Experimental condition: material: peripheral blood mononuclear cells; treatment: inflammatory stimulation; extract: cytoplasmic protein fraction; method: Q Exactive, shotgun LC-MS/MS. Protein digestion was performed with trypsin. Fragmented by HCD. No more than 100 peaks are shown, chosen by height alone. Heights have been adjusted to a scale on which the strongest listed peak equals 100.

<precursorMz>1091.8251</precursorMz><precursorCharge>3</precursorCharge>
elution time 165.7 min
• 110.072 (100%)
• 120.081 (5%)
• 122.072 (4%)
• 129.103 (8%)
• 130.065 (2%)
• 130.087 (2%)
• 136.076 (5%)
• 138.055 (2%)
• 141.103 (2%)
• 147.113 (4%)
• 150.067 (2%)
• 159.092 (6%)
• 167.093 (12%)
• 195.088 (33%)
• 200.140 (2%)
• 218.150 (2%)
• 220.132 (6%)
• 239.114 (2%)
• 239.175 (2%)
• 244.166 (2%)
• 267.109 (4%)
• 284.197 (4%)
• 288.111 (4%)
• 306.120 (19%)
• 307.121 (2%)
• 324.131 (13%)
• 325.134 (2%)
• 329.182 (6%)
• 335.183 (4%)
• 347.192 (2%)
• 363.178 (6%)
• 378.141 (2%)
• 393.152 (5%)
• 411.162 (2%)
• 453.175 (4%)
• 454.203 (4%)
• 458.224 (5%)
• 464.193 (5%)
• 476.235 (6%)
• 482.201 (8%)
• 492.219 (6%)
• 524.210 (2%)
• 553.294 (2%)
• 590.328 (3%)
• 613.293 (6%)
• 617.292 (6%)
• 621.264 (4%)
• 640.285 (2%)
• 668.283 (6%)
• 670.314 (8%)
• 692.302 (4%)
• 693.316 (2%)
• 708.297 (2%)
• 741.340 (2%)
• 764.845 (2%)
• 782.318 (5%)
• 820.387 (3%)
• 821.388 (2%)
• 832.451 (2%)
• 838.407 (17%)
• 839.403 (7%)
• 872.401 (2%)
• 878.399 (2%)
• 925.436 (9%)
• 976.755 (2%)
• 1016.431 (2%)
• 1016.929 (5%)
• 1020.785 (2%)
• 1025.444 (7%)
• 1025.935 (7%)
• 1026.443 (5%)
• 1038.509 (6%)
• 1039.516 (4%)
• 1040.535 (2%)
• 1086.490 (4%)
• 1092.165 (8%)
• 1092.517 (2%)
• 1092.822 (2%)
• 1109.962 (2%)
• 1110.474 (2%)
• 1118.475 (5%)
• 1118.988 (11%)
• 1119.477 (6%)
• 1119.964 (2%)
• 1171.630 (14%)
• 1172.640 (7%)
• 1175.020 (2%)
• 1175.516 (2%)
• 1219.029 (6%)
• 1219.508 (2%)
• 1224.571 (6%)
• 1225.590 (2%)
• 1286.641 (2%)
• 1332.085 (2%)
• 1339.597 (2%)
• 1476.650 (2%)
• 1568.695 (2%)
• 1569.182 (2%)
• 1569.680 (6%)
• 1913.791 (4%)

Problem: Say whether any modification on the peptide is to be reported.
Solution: Modifications to report: none.

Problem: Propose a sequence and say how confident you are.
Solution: HGESAWNLENRFSGWYDADLSPAGHEEAK
Assignment confidence: confident

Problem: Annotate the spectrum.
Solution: Imm-H 110.072, Imm-F 120.081, y1-H2O 129.103, y1-NH3 130.087, Imm-Y 136.076, y1 147.113, Imm-W 159.092, a2 167.093, b2 195.088, y2-H2O 200.140, y2 218.150, int HE-CO 239.114, int HE 267.109, b3-H2O 306.120, b3-H2O 13C 307.121, b3 324.131, b3 13C 325.134, y3-H2O 329.182, y3 347.192, int PAGH 363.178, b4-H2O 393.152, b4 411.162, int GHEE 453.175, a5 454.203, y4-H2O 458.224, b5-H2O 464.193, y4 476.235, b5 482.201, int PAGHE 492.219, y5 613.293, int PAGHEE 621.264, a6 640.285, b6 668.283, y6 670.314, y7 741.340, b13^2 764.845, b7 782.318, y8-H2O 820.387, y8-H2O 13C 821.388, y8 838.407, y8 13C 839.403, y9 925.436, b17-H2O^2 1016.431, b17-NH3^2 1016.929, b17^2 1025.444, y10 1038.509, y10 13C 1039.516, b19-NH3^2 1109.962, b19^2 1118.475, b20^2 1175.020, b20^2 13C 1175.516, y12 1224.571, y13 1339.597, y28^2 1568.695